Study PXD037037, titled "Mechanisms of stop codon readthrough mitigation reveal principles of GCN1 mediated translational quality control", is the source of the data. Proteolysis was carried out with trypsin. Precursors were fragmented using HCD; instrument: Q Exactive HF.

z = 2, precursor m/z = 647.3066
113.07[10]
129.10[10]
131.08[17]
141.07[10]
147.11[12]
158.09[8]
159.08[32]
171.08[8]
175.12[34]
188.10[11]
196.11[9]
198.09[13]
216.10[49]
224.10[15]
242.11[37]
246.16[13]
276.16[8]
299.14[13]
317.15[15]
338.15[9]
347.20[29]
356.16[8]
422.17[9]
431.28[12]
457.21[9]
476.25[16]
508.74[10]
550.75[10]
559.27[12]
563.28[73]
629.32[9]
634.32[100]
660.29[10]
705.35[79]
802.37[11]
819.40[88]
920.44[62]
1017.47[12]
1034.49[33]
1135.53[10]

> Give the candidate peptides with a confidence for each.
GTTNTNAASETAR (very high)

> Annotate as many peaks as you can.
175.12 (y1) | 246.16 (y2) | 347.20 (y3) | 476.25 (y4) | 563.28 (y5) | 634.32 (y6) | 705.35 (y7) | 819.40 (y8) | 920.44 (y9) | 1034.49 (y10) | 1135.53 (y11) | 159.08 (b2) | 660.29 (b7) | 158.09 (y1-NH3) | 802.37 (y8-NH3) | 1017.47 (y10-NH3) | 508.74 (y10-H2O²⁺) | 559.27 (y11-H2O²⁺) | 141.07 (b2-H2O) | 242.11 (b3-H2O) | 356.16 (b4-H2O) | 457.21 (b5-H2O) | 131.08 (a2) | 188.10 (internal TN-CO) | 198.09 (internal TN-H2O) | 216.10 (internal TN) | 299.14 (internal TTN-H2O) | 317.15 (internal TTN)

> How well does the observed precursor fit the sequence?
The deviation from the calculated m/z of 647.3051 is +2.3 ppm.

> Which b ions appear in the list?
b2 and b7.